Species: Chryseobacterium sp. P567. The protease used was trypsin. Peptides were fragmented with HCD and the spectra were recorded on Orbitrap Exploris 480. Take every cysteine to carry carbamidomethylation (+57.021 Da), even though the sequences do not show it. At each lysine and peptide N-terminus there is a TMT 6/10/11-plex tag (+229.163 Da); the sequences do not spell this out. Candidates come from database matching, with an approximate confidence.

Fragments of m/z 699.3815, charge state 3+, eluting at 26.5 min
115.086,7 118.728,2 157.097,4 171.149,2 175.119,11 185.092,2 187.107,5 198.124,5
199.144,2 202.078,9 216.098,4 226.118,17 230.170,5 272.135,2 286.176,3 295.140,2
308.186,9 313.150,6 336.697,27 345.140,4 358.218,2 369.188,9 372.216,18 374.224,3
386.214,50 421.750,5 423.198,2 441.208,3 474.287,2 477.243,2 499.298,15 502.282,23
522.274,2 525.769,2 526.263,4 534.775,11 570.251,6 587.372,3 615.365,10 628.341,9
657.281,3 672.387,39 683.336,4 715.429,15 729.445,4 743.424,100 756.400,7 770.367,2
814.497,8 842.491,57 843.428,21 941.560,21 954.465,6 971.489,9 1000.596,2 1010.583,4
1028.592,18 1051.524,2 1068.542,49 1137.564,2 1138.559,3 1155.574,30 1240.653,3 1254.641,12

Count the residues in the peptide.
Number of residues: 18.

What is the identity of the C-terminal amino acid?
Arginine, written R.

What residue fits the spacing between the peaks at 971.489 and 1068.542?
gap=97.053; residue=proline (P); residue mass=97.053

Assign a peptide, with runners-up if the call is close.
GSQLGAVVSPQSQEIPNR
Estimated confidence: 0.99

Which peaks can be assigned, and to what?
- internal SP-CO, 157.10
- internal VV-CO, 171.15
- y1, 175.12
- internal SP, 185.09
- internal VS, 187.11
- internal PQ-CO, 198.12
- internal VV, 199.14
- internal SQ, 216.10
- internal PQ, 226.12
- intact tag, 230.17
- y2-NH3, 272.14
- internal VVS, 286.18
- internal SPQ-H2O, 295.14
- internal SPQ, 313.15
- internal SQE, 345.14
- y3-NH3, 369.19
- b2, 374.22
- y3, 386.21
- internal PQSQ, 441.21
- a3, 474.29
- y8-H2O++, 477.24
- y4, 499.30
- b3, 502.28
- y9-H2O++, 525.77
- y9-NH3++, 526.26
- y9++, 534.78
- internal PQSQE, 570.25
- a4, 587.37
- b4, 615.37
- y5, 628.34
- b5, 672.39
- internal PQSQEI, 683.34
- a6, 715.43
- b6, 743.42
- y6, 756.40
- a7, 814.50
- b7, 842.49
- y7, 843.43
- b8, 941.56
- y8-NH3, 954.47
- y8, 971.49
- a9, 1000.60
- b9-H2O, 1010.58
- b9, 1028.59
- y9-NH3, 1051.52
- y9, 1068.54
- y10-H2O, 1137.56
- y10-H2O 13C, 1138.56
- y10, 1155.57
- y11, 1254.64